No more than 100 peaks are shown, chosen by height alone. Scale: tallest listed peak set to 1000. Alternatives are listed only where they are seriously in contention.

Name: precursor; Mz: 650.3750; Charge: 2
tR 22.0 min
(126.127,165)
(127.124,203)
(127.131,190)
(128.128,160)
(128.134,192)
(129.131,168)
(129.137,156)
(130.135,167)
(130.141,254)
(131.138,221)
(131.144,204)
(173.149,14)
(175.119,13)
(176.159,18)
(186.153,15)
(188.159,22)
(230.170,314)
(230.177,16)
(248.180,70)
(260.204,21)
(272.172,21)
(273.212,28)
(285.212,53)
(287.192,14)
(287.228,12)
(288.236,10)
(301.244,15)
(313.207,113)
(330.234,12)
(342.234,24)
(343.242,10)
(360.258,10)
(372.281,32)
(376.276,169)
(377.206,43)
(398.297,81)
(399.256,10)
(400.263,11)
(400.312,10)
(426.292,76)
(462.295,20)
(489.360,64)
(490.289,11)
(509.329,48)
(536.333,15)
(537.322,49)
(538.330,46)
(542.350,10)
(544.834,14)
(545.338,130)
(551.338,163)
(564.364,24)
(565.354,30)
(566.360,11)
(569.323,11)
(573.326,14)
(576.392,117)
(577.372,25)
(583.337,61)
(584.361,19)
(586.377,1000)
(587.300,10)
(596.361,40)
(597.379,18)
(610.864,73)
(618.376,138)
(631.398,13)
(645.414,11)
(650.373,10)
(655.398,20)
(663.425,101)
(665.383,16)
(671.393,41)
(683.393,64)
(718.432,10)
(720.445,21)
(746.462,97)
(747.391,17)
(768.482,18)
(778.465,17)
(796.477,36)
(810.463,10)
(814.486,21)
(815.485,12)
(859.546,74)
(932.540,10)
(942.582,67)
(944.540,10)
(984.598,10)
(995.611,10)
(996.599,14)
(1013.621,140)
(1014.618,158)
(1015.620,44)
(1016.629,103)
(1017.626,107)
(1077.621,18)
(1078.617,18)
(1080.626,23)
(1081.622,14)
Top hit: [TMT6plex]-M[Oxidation]LM[Oxidation]SSIK[TMT6plex], probability 90%
Theoretical neutral mass: 1298.7344 Da
Precursor error: +0.8 ppm
Share of listed intensity explained: 49%
Backbone bonds with an ion: 6 of 6
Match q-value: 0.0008
Observed mass: 1298.735 Da
Residues the ladder does not order: none
Ions assigned: 126.127 is tag reporter | 127.124 is tag reporter | 127.131 is tag reporter | 128.128 is tag reporter | 128.134 is tag reporter | 129.131 is tag reporter | 129.137 is tag reporter | 130.135 is tag reporter | 130.141 is tag reporter | 131.138 is tag reporter | 131.144 is tag reporter | 230.170 is intact tag | 376.276 is y1+ | 377.206 is b1+ | 426.292 is b2-CH4SO+ | 462.295 is a2+ | 489.360 is y2+ | 490.289 is b2+ | 573.326 is b3-CH4SO+ | 576.392 is y3+ | 618.376 is parent-CH4SO++ | 645.414 is y4-H2O+ | 650.373 is parent++ | 663.425 is y4+ | 746.462 is y5-CH4SO+ | 747.391 is b5-CH4SO+ | 810.463 is y5+ | 859.546 is y6-CH4SO+

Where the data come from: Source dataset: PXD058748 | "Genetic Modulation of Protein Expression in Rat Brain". Organism of origin: Rattus norvegicus. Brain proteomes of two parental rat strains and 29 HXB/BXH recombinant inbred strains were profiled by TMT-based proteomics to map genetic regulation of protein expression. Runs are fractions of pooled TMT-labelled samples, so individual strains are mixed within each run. Recorded for this sample: material: whole brain. The enzyme used for digestion was trypsin. Mass spectrometer: Orbitrap Fusion. Fragmentation method: HCD.